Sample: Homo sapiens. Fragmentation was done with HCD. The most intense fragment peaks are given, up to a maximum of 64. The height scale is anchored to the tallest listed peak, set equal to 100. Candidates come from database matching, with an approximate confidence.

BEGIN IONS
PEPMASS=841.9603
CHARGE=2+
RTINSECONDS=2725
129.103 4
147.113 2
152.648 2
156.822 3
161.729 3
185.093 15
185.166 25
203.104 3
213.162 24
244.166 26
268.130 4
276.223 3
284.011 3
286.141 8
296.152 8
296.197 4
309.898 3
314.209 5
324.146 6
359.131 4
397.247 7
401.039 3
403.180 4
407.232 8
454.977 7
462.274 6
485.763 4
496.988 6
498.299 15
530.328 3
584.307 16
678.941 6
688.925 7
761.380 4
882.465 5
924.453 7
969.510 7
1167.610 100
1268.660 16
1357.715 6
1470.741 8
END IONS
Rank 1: LVTTTPTSSQFLYPK
Chance of being right: 0.99
Chemical formula: C78H123N17O24
Precursor error: +7.9 ppm
Share of listed intensity explained: 75%
Cleavages seen: 9 of 14
Source protein: Transcription factor JunD (JUND, P17535)
Species: Homo sapiens
Measured neutral mass: 1681.906 Da
Peak labels:
1167.61 y(10)
244.17 y(2)
185.17 a(2)
213.16 b(2)
584.31 y(10)^2
1268.66 y(11)
498.30 b(5)-H2O
185.09 internal TT-H2O
286.14 internal PTS
1470.74 y(13)
407.23 y(3)
969.51 y(8)
397.25 b(4)-H2O
882.47 y(7)
314.21 b(3)
296.20 b(3)-H2O
268.13 internal PTS-H2O
129.10 y(1)-H2O
203.10 internal TT
147.11 y(1)